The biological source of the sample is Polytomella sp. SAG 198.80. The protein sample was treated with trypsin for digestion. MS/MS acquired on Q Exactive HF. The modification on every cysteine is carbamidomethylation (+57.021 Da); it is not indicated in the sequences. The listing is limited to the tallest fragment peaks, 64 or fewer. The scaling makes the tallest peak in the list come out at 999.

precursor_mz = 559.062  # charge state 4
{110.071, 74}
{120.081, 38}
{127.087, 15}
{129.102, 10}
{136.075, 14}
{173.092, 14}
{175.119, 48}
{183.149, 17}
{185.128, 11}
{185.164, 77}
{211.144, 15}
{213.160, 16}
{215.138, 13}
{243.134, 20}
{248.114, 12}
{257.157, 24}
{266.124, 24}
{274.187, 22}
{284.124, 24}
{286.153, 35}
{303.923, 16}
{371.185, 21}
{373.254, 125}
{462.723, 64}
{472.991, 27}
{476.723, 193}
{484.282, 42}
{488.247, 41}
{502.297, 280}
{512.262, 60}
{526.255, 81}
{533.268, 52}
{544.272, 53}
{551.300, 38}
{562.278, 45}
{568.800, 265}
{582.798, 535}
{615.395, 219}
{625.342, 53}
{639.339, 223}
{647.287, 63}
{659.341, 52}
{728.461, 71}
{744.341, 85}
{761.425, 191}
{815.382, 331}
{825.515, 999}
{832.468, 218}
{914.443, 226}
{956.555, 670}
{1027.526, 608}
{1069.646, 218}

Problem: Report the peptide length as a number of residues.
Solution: The peptide is 20 residues long.

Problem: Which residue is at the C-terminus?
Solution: Arginine, written R.

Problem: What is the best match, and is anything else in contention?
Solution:
  LVGAHFFSPAHIMPLLEVVR (confidence 99%)

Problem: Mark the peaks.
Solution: y_7 = 825.515, y_8 = 956.555, b_10 = 1027.526, b_11++ = 582.798, y_4 = 502.297, b_12++ = 639.339, y_9 = 1069.646, y_3 = 373.254, a_2 = 185.164, immonium H = 110.071, y_6 = 728.461, b_6 = 625.342, y_1 = 175.119, y_4-H2O = 484.282, immonium F = 120.081, int GAH = 266.124, y_2-NH3 = 257.157, y_2 = 274.187, int LE = 243.134, int PL-CO = 183.149, b_2 = 213.160, int PL = 211.144, int LE-CO = 215.138

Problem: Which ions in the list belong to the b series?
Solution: b2, b6, b10, b11 and b12.